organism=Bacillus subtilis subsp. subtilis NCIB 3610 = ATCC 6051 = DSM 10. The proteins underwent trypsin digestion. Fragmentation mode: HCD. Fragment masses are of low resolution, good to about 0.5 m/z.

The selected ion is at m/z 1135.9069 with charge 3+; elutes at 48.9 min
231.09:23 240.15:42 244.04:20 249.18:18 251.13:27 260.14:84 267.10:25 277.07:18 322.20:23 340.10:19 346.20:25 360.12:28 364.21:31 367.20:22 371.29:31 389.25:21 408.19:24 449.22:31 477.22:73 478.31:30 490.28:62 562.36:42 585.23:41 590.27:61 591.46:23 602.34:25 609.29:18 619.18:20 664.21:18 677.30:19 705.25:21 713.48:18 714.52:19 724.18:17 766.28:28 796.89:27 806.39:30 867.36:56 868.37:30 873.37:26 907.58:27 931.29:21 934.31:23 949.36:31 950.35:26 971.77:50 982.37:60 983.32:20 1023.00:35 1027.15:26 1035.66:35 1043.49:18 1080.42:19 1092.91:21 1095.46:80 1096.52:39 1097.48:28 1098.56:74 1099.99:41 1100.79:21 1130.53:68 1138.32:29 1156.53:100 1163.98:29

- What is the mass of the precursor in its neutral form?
  Mass (neutral) 3404.699 Da, computed as (m/z − 1.00728) × 3.

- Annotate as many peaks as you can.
  260.14: y2 +IK, 389.25: y3 +E, 490.28: y4 +T, 619.18: y5 +E, 766.28: y6 +F, 867.36: y7 +T, 982.37: y8 +D, 1095.46: y9 +L, 796.89: y13(2+), 1023.00: y25(3+), 340.10: b3 +LPE, 477.22: b4 +H, 590.27: b5 +L, 677.30: b6 +S, 806.39: b7 +E, 934.31: b8 +K, 907.58: b15(2+), 971.77: b16(2+) +K, 1035.66: b17(2+) +Q, 1099.99: b18(2+) +Q, 1156.53: b19(2+) +I, 322.20: b3-H2O, 478.31: b4 M+1, 591.46: b5 M+1, 868.37: y7 M+1, 983.32: y8 M+1, 1096.52: y9 M+1

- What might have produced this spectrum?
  {"LPEHLSEKYDLTEEEKQQILDTFETEIK": "firm"}

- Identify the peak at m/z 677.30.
  That's b6 at m/z 677.30, in other words the first 6 residues (LPEHLS), charge 1+.